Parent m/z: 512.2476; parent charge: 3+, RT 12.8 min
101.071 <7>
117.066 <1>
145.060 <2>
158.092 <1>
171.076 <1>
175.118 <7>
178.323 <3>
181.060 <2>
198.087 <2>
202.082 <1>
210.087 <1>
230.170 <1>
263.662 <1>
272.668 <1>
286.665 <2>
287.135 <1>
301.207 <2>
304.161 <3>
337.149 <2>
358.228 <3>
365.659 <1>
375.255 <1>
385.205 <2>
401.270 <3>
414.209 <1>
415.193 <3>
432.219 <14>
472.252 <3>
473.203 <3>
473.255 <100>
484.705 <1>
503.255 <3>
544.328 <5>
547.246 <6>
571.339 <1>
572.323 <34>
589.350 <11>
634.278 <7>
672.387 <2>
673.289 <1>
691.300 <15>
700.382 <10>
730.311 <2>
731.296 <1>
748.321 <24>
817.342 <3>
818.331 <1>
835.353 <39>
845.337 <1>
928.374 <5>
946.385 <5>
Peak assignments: {"imm. Q": 101.071, "SG-CO internal": 117.066, "SG internal": 145.060, "y1-NH3": 158.092, "y1": 175.118, "SGG internal": 202.082, "whole tag": 230.170, "y2-NH3": 287.135, "b1": 301.207, "y2": 304.161, "y6-H2O²⁺": 337.149, "b2": 358.228, "y7-H2O²⁺": 365.659, "y3-H2O": 414.209, "y3-NH3": 415.193, "y3": 432.219, "y9-H2O²⁺": 473.203, "b3": 473.255, "a4": 544.328, "y4": 547.246, "b4": 572.323, "y5": 634.278, "a5": 672.387, "y6-H2O": 673.289, "y6": 691.300, "b5": 700.382, "y7-H2O": 730.311, "y7-NH3": 731.296, "y7": 748.321, "y8-H2O": 817.342, "y8-NH3": 818.331, "y8": 835.353, "y9-NH3": 946.385}
What it could be: {"[TMT6plex]-AGDVQSGGSDQER": "99%"}
Mods: a TMT 6/10/11-plex tag on the N-terminus | Chemical formula: C57[13C]4H100N19[15N]O26 | Precursor error: -0.8 ppm | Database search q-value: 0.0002 | From protein: Ryanodine receptor 1 (Ryr1, E9PZQ0) | Precursor neutral mass: 1533.721 Da | Order taken from the database: none

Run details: The sample comes from Mus musculus. Experimental condition: strain: C57BL/6J; material: quadriceps muscle; extract: TiO2 phosphopeptide enrichment (acetyl-lysine flow-through); sex: female; mixed groups: young, aged, aged + Corylin, pooled reference. Proteins were digested with trypsin. Acquisition instrument: Orbitrap Fusion Lumos.